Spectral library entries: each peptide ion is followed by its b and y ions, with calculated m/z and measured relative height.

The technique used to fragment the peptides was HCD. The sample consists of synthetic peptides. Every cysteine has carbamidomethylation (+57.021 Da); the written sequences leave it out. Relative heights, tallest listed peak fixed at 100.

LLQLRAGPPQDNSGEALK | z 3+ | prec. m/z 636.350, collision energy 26
{147.113, 2} [y1+] {227.175, 21} [b2+] {260.197, 1} [y2+] {331.234, 2} [y3+] {355.234, 7} [b3+]
{376.742, 3} [b7++] {425.269, 4} [b8++] {473.795, 1} [b9++] {517.298, 2} [y5+] {529.759, 2} [y10++]
{537.825, 2} [b10++] {578.286, 21} [y11++] {595.338, 1} [b11++] {604.330, 3} [y6+] {606.796, 3} [y12++]
{624.419, 4} [b5+] {642.315, 3} [y13++] {695.456, 3} [b6+] {718.373, 6} [y7+] {720.365, 10} [y14++]
{752.478, 17} [b7+] {776.908, 33} [y15++] {824.426, 2} [b16++] {833.400, 17} [y8+] {840.937, 100} [y16++]
{897.479, 15} [y17++] {961.458, 3} [y9+] {1058.511, 10} [y10+] {1155.564, 1} [y11+]

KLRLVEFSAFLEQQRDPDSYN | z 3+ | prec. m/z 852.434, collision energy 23
{133.061, 66} [y1+] {242.186, 6} [b2+] {296.124, 41} [y2+] {383.156, 9} [y3+] {522.814, 26} [b9++]
{595.236, 28} [y5+] {596.348, 56} [b10++] {652.890, 57} [b11++] {682.807, 7} [y11++] {710.263, 15} [y6+]
{717.411, 45} [b12++] {756.342, 10} [y12++] {781.440, 33} [b13++] {835.376, 9} [y14++] {845.470, 35} [b14++]
{866.364, 28} [y7+] {923.520, 55} [b15++] {981.034, 100} [b16++] {994.422, 15} [y8+] {1044.620, 12} [b9+]
{1087.074, 44} [b18++] {1130.590, 73} [b19++] {1191.688, 9} [b10+] {1212.121, 46} [b20++] {1251.524, 12} [y10+]

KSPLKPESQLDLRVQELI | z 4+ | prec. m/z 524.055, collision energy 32
{132.102, 100} [y1+] {157.097, 2} [b3++] {216.134, 26} [b2+] {245.186, 12} [y2+] {390.734, 2} [b7++]
{426.271, 9} [b4+] {434.250, 1} [b8++] {493.287, 2} [y8++] {498.280, 17} [b9++] {502.287, 4} [y4+]
{531.310, 5} [b14+++] {554.366, 9} [b5+] {554.822, 4} [b10++] {573.997, 30} [b15+++] {612.335, 13} [b11++]
{617.011, 72} [b16+++] {654.705, 2} [b17+++] {746.928, 2} [b13++] {780.461, 2} [b7+] {796.462, 6} [b14++]
{860.491, 9} [b15++] {925.013, 32} [b16++]

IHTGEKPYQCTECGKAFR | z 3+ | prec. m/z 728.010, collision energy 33
{175.119, 23} [y1+] {251.150, 100} [b2+] {322.187, 6} [y2+] {352.198, 15} [b3+] {369.689, 5} [y6++]
{393.224, 15} [y3+] {484.735, 3} [y8++] {538.262, 6} [b5+] {578.341, 15} [y5+] {628.779, 7} [y10++]
{666.357, 3} [b6+] {738.372, 32} [y6+] {758.837, 39} [y12++] {822.885, 17} [y13++] {867.414, 19} [y7+]
{887.406, 5} [y14++] {915.917, 14} [y15++] {966.441, 59} [y16++] {968.462, 20} [y8+] {1128.492, 29} [y9+]
{1256.551, 17} [y10+] {1419.614, 8} [y11+] {1516.667, 54} [y12+]

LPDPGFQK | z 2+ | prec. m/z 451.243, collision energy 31
{147.113, 3} [y1+] {211.144, 3} [b2+] {240.134, 2} [y4++] {275.171, 4} [y2+] {288.661, 9} [y5++]
{326.171, 3} [b3+] {394.701, 30} [y7++] {422.240, 3} [y3+] {479.261, 7} [y4+] {576.314, 100} [y5+]
{691.341, 14} [y6+] {788.394, 16} [y7+]

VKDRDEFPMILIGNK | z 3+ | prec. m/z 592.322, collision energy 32
{131.081, 5} [y2++] {147.113, 35} [y1+] {261.156, 20} [y2+] {307.666, 6} [b5++] {318.177, 66} [y3+]
{372.188, 12} [b6++] {431.261, 75} [y4+] {443.265, 75} [y8++] {445.722, 43} [b7++] {494.248, 69} [b8++]
{544.345, 94} [y5+] {559.769, 53} [b9++] {614.326, 12} [b5+] {616.311, 32} [b10++] {657.429, 97} [y6+]
{672.853, 9} [b11++] {716.884, 6} [y12++] {743.368, 43} [b6+] {774.398, 39} [y13++] {788.470, 56} [y7+]
{838.445, 29} [y14++] {885.523, 64} [y8+] {890.437, 100} [b7+] {1118.530, 33} [b9+] {1231.614, 12} [b10+]

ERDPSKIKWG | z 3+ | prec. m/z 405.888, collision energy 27
{262.119, 7} [y2+] {286.151, 2} [b2+] {316.200, 3} [y5++] {359.716, 3} [y6++] {390.214, 8} [y3+]
{401.178, 100} [b3+] {408.242, 95} [y7++] {413.725, 1} [b7++] {477.772, 4} [b8++] {498.231, 3} [b4+]
{503.298, 9} [y4+] {543.806, 1} [y9++] {585.263, 9} [b5+] {631.393, 9} [y5+] {718.425, 11} [y6+]
{826.442, 2} [b7+]

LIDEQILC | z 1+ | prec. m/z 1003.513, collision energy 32
{179.048, 23} [y1+] {227.175, 34} [b2+] {292.133, 22} [y2+] {342.202, 41} [b3+] {405.217, 4} [y3+]
{471.245, 40} [b4+] {533.275, 3} [y4+] {599.304, 100} [b5+] {712.388, 33} [b6+]

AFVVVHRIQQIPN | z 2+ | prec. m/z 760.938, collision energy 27
{133.061, 3} [y1+] {219.113, 14} [b2+] {230.114, 100} [y2+] {318.181, 23} [b3+] {343.198, 10} [y3+]
{417.250, 17} [b4+] {471.256, 2} [y4+] {503.283, 1} [y8++] {516.318, 4} [b5+] {525.814, 9} [b9++]
{552.817, 2} [y9++] {589.843, 87} [b10++] {599.315, 2} [y5+] {602.352, 4} [y10++] {646.385, 96} [b11++]
{651.886, 4} [y11++] {653.377, 5} [b6+] {694.912, 4} [b12++] {809.478, 4} [b7+] {868.500, 7} [y7+]
{922.562, 6} [b8+] {1005.559, 17} [y8+] {1050.621, 7} [b9+] {1104.627, 11} [y9+] {1178.679, 7} [b10+]
{1203.696, 6} [y10+] {1291.763, 42} [b11+] {1302.764, 1} [y11+]

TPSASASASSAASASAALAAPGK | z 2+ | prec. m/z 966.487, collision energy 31
{147.113, 8} [y1+] {199.108, 14} [b2+] {204.134, 12} [y2+] {286.140, 7} [b3+] {301.187, 100} [y3+]
{357.177, 13} [b4+] {372.224, 30} [y4+] {443.261, 17} [y5+] {444.209, 6} [b5+] {515.246, 7} [b6+]
{556.345, 9} [y6+] {602.278, 9} [b7+] {627.382, 6} [y7+] {673.315, 7} [b8+] {698.420, 3} [y8+]
{760.347, 4} [b9+] {785.452, 9} [y9+] {856.489, 7} [y10+] {915.963, 7} [y22++] {918.416, 4} [b11+]
{943.521, 13} [y11+] {989.453, 5} [b12+] {1014.558, 16} [y12+] {1085.595, 13} [y13+] {1172.627, 18} [y14+]
{1259.659, 28} [y15+] {1330.696, 15} [y16+] {1376.629, 6} [b17+] {1417.728, 24} [y17+] {1488.765, 11} [y18+]
{1489.713, 3} [b18+] {1575.797, 13} [y19+] {1631.787, 4} [b20+] {1646.834, 2} [y20+]

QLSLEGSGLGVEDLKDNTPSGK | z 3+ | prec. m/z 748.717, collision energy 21
{242.150, 24} [b2+] {329.182, 3} [b3+] {571.309, 3} [b5+] {680.341, 14} [y13++] {765.394, 21} [y15++]
{808.910, 10} [y16++] {837.421, 100} [y17++] {901.942, 48} [y18++] {958.484, 14} [y19++] {1002.000, 55} [y20++]

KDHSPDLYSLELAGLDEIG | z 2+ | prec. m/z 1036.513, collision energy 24
{468.220, 10} [b4+] {603.298, 5} [y6+] {674.336, 10} [y7+] {699.849, 5} [b12++] {735.367, 10} [b13++]
{763.878, 24} [b14++] {787.420, 5} [y8+] {793.384, 5} [b7+] {820.420, 24} [b15++] {877.933, 38} [b16++]
{942.455, 100} [b17++] {956.447, 10} [b8+] {998.997, 95} [b18++] {1156.563, 10} [b10+] {1285.606, 10} [b11+]
{1398.690, 5} [b12+] {1469.727, 5} [b13+]

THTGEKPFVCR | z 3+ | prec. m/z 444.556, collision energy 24
{175.119, 3} [y1+] {239.114, 100} [b2+] {327.664, 1} [b6++] {335.150, 6} [y2+] {339.673, 82} [y5++]
{376.190, 5} [b7++] {397.183, 2} [b4+] {403.721, 10} [y6++] {434.218, 16} [y3+] {449.725, 2} [b8++]
{468.242, 1} [y7++] {496.753, 17} [y8++] {526.226, 8} [b5+] {547.277, 88} [y9++] {581.286, 12} [y4+]
{615.806, 2} [y10++] {654.321, 4} [b6+] {678.339, 29} [y5+]